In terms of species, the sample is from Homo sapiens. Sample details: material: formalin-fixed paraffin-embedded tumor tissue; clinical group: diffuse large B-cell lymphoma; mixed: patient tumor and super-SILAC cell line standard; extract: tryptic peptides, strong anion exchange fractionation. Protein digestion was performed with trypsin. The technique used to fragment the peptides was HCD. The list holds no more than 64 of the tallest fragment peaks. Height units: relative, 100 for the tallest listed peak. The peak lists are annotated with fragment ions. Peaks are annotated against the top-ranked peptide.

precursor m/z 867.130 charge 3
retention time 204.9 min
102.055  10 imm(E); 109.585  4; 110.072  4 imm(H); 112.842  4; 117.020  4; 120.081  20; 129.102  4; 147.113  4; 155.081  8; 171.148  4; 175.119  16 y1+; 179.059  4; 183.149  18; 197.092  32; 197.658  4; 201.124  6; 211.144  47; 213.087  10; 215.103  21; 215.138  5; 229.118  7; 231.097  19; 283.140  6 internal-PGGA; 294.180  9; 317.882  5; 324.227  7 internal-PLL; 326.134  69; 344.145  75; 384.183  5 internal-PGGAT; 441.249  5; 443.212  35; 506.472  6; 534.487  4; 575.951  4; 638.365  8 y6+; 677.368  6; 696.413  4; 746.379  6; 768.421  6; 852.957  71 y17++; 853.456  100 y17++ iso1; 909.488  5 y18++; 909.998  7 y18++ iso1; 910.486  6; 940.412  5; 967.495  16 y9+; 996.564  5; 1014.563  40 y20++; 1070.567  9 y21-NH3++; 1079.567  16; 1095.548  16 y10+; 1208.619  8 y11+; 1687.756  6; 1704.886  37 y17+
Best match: [Carbamyl]-ATQVEPLLPGGATLLQAEEHGGLVR
ID confidence: very likely
Calculated mass: 2598.3766 Da; Explained intensity: 42%; Bond coverage: 8 of 24; Measured neutral mass: 2598.368 Da